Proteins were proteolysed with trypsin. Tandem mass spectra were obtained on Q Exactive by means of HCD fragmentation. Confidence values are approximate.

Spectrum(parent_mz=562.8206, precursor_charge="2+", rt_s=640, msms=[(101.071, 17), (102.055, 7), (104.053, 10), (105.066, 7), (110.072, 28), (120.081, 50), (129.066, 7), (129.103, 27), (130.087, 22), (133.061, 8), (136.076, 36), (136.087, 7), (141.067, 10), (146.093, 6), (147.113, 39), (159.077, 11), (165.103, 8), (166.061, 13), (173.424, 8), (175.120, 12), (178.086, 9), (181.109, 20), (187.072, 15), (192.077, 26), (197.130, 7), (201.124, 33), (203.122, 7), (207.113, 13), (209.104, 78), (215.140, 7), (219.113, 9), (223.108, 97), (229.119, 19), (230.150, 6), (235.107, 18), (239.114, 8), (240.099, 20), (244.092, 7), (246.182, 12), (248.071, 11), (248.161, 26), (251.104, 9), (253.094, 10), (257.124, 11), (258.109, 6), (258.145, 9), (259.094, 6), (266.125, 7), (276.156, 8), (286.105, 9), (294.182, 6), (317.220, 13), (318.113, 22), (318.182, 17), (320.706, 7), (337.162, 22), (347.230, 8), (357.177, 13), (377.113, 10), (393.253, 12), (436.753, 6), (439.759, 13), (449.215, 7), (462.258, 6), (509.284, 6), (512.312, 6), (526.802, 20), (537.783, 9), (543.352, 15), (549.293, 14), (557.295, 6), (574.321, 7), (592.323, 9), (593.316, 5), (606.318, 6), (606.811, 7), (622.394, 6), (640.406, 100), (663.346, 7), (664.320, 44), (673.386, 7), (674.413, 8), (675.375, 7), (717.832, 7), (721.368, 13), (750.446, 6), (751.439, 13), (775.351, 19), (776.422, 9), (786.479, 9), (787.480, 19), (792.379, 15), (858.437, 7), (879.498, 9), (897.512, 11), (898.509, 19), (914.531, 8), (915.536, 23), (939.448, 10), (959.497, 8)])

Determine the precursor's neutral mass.
From (m/z − 1.00728) × 2 we get 1123.627 Da.

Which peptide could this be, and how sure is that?
VEQQPPVVTK [secure, 99%]

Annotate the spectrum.
147.113 [y1], 248.161 [y2], 347.230 [y3], 543.352 [y5], 640.406 [y6], 320.706 [y6++], 229.119 [b2], 357.177 [b3], 129.103 [y1-H2O], 130.087 [y1-NH3], 230.150 [y2-H2O], 622.394 [y6-H2O], 750.446 [y7-H2O], 751.439 [y7-NH3], 879.498 [y8-NH3], 439.759 [y8-H2O++], 201.124 [a2], 294.182 [internal PPV], 393.253 [internal PPVV], 101.071 [immonium Q], 102.055 [immonium E]